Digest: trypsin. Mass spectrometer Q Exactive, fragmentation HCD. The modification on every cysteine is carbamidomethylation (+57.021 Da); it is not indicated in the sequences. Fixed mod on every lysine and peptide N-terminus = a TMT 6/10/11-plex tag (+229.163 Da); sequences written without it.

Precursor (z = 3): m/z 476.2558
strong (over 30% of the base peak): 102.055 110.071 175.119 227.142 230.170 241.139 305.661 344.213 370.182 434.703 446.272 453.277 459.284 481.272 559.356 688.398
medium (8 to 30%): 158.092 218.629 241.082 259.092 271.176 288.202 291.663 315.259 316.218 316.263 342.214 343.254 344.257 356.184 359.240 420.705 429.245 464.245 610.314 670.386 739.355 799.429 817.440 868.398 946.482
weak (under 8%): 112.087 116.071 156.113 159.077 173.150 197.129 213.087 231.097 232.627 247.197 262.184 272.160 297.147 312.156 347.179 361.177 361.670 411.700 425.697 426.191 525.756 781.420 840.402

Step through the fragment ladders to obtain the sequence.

Precursor neutral mass is 1425.746 Da (m/z 476.2558, charge state 3+).

y ladder as read from the C-terminus, with water plus a proton (19.018) as the base:
y1 175.119: +156.101 = R
y2 288.202: +113.083 = L/I
y3 359.240: +71.038 = A
y4 446.272: +87.032 = S
y5 559.356: +113.084 = L/I
y6 688.398: +129.042 = E
y7 817.440: +129.042 = E
y8 946.482: +129.042 = E
Subtract the last y ion from the whole peptide (MH+): 480.27 = maybe H + N, after taking off the terminal +229.16; order not shown

Reading from the N-terminal end, the b series starts at a proton (1.007):
b1 344.213: +343.206 = N with the terminal +229.16
b2 481.272: +137.059 = H
b3 610.314: +129.042 = E
b4 739.355: +129.041 = E
b5 868.398: +129.043 = E

Peptide match NHEEEISALR; calc. mass 1425.741 Da. Note that the steps do not separate L from I.

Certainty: 99%
Interpreted peaks:
m/z 175.119: y1
m/z 288.202: y2
m/z 359.240: y3
m/z 446.272: y4
m/z 559.356: y5
m/z 688.398: y6
m/z 817.440: y7
m/z 946.482: y8
m/z 344.213: b1
m/z 481.272: b2
m/z 241.139: b2^2
m/z 610.314: b3
m/z 305.661: b3^2
m/z 739.355: b4
m/z 370.182: b4^2
m/z 868.398: b5
m/z 434.703: b5^2
m/z 158.092: y1-NH3
m/z 271.176: y2-NH3
m/z 342.214: y3-NH3
m/z 429.245: y4-NH3
m/z 670.386: y6-H2O
m/z 799.429: y7-H2O
m/z 464.245: b2-NH3
m/z 232.627: b2-NH3^2
m/z 297.147: b3-NH3^2
m/z 361.177: b4-H2O^2
m/z 361.670: b4-NH3^2
m/z 425.697: b5-H2O^2
m/z 426.191: b5-NH3^2
m/z 525.756: b7-H2O^2
m/z 316.218: a1
m/z 453.277: a2
m/z 840.402: a5
m/z 159.077: int. SA
m/z 231.097: int. EE-CO
m/z 241.082: int. EE-H2O
m/z 259.092: int. EE
m/z 272.160: int. ISA
m/z 102.055: immonium E
m/z 110.071: immonium H
m/z 112.087: immonium R-NH3
m/z 230.170: cleaved tag